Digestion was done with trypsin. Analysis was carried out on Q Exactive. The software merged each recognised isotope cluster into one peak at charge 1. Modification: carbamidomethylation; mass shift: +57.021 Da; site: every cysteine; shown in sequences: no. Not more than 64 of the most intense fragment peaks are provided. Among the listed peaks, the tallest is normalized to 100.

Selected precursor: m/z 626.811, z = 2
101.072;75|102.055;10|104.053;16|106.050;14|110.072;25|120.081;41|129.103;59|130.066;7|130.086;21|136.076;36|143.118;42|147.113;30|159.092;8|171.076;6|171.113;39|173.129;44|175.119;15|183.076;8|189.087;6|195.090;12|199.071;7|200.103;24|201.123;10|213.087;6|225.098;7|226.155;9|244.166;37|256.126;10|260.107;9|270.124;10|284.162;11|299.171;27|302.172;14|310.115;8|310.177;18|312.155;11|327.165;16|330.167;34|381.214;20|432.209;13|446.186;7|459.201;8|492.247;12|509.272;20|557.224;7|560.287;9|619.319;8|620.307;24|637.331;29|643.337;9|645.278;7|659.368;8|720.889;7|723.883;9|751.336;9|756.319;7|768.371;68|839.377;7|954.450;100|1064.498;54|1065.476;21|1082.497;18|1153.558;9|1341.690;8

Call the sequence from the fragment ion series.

Given a precursor m/z of 626.811 and a charge of 2+, the neutral mass equals 1251.607 Da.

y ladder from the C-terminus, baseline water + proton = 19.018:
y1 147.113: +128.095 = K
y2 310.177: +163.064 = Y
y3 381.214: +71.037 = A
y4 509.272: +128.058 = Q
y5 637.331: +128.059 = Q
y6 768.371: +131.040 = M
y7 954.450: +186.079 = W
Spacing between the final y ion and MH+: 298.16 = a gap, not read here

Reading from the N-terminal end, the b series starts at a proton (1.007):
b2 171.113: +170.106 = a gap consistent with A + V, or G + L/I
b3 299.171: +128.058 = Q

From these steps alone: [gap 170.106]QWMQQAYK.

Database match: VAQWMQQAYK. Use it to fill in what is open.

VA accounts for the 170.106 gap (calc. 170.106).
Calculated mass 1251.607 Da; observed 1251.607 Da.

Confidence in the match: secure
Peaks accounted for: [(101.07, "immonium Q"), (104.05, "immonium M"), (129.10, "y1-H2O"), (130.09, "y1-NH3"), (136.08, "immonium Y"), (143.12, "a2"), (147.11, "y1"), (159.09, "immonium W"), (171.11, "b2"), (200.10, "int(AQ)"), (260.11, "int(MQ)"), (299.17, "b3"), (310.18, "y2"), (381.21, "y3"), (446.19, "int(QWM)"), (459.20, "int(MQQA)"), (492.25, "y4-NH3"), (509.27, "y4"), (620.31, "y5-NH3"), (637.33, "y5"), (768.37, "y6"), (954.45, "y7"), (1065.48, "y8-NH3")]